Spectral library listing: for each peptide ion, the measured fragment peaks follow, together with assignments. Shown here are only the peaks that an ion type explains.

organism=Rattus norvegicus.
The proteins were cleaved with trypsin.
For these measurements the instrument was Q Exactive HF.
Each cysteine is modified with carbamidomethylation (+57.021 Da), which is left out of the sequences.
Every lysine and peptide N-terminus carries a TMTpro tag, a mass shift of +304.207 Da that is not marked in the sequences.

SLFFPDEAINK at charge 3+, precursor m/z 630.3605
    120.0807  457 F immonium
    185.0919  60 int. PD-CO
    201.0868  22 int. EA
    213.0869  319 int. PD
    245.0767  27 int. DE
    305.2143  136 whole tag
    316.1137  38 int. DEA
    324.1188  21 int. PDE-H2O
    342.1294  324 int. PDE
    360.1552  36 int. FPD
    392.2463  108 b1
    413.1666  143 int. PDEA
    451.3198  294 y1
    477.3354  39 a2
    487.3196  25 b2-H2O
    489.1977  34 int. FPDE
    505.3304  242 b2
    548.3370  87 y2-NH3
    565.3628  677 y2
    624.4038  127 a3
    652.3988  837 b3
    661.4207  22 y3-NH3
    678.4470  210 y3
    749.4847  75 y4
    771.4725  229 a4
    799.4670  999 b4
    860.5098  22 y5-H2O
    878.5272  24 y5
    993.5529  30 y6
    1011.5467  123 b6
    1090.6055  35 y7
    1140.5894  75 b7
    1211.6266  74 b8
Conf.: almost certain, 99%

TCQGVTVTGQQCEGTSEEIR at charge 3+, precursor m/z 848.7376
    159.0764  41 int. TG
    173.1284  82 int. VT-CO
    175.1189  152 y1
    183.1128  42 int. VT-H2O
    186.0874  49 int. QG
    201.1233  107 int. VT
    240.1342  98 int. GVT-H2O
    257.1256  34 int. QQ
    258.1448  31 int. GVT
    287.1350  79 int. TGQ
    288.2031  170 y2
    406.2620  111 b1
    415.1929  43 int. TGQQ
    417.2455  94 y3
    546.2880  61 y4
    548.2820  48 b2-H2O
    566.2930  183 b2
    666.3563  37 a3
    694.3512  386 b3
    734.3445  30 b4-NH3
    734.3699  108 y6
    751.3726  999 b4
    773.3751  47 y7-H2O
    791.3891  529 y7
    822.4461  236 a5
    850.4407  616 b5
    902.4203  73 y8-H2O
    920.4313  325 y8
    933.4772  621 b6-H2O
    951.4887  722 b6
    1022.5631  39 a7
    1032.5452  211 b7-H2O
    1050.5571  218 b7
    1062.4482  67 y9-H2O
    1080.4628  637 y9
    1151.6053  207 b8
    1190.5098  113 y10-H2O
    1190.6136  32 b9-H2O
    1191.4968  158 y10-NH3
    1208.5220  322 y10
    1208.6277  47 b9
    1318.5699  54 y11-H2O
    1319.5541  100 y11-NH3
    1336.5770  114 y11
    1336.6897  46 b10
    1376.5760  114 y12-NH3
    1393.6011  484 y12
    1477.6251  95 y13-NH3
    1494.6490  456 y13
    1593.7167  81 y14
    1694.7656  95 y15
Conf.: almost certain, 99%